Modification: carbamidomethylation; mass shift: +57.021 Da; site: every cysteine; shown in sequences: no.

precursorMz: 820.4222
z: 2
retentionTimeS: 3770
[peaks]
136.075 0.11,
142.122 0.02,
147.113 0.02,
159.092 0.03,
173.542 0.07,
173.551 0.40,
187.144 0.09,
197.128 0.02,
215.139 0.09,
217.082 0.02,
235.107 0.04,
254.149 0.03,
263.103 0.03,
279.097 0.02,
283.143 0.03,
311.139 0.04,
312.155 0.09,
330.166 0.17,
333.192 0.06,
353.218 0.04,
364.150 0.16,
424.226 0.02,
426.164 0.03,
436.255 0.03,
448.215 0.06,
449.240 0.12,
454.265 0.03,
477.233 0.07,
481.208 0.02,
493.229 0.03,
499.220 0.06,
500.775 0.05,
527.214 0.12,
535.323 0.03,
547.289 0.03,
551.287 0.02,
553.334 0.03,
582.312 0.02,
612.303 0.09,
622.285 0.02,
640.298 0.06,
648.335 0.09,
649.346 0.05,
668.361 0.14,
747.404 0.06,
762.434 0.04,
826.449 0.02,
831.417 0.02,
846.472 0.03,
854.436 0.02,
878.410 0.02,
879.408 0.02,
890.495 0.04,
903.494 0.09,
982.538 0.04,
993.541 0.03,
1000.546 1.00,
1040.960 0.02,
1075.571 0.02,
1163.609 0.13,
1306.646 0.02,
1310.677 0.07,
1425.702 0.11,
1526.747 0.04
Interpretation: ITDFYPGVVTVDWK [0.99]
PTMs: none
Molecular formula: C79H114N16O22
Theoretical neutral mass: 1638.8294 Da
Matched intensity: 74%
Bond coverage: 13 of 13
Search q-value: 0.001
Cleavage: one end was not made by the enzyme
Residues whose order the peaks leave open: none
Annotated peaks:
mz,ion
1000.546,y9
330.166,b3
364.150,int(TDF)
1163.609,y10
527.214,int(TDFY)
449.240,a4
1425.702,y12
136.075,imm. Y
648.335,y5
187.144,a2
903.494,y8
312.155,b3-H2O
215.139,b2
612.303,a5
477.233,b4
1310.677,y11
333.192,y2
747.404,y6
448.215,y3
640.298,b5
500.775,y9 2+
1526.747,y13
353.218,int(PGVV)
982.538,y9-H2O
311.139,int(FY)
235.107,int(DF-CO)
254.149,int(PGV)
263.103,int(DF)
846.472,y7
454.265,int(PGVVT)
426.164,int(DFY)
159.092,imm. W
547.289,y4
283.143,int(FY-CO)
553.334,int(PGVVTV)
217.082,int(TD)
582.312,y10 2+
197.128,b2-H2O
622.285,b5-H2O
147.113,y1

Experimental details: The biological source of the sample is Mus musculus. The enzyme used for digestion was trypsin. Setup: Orbitrap Fusion Lumos, HCD.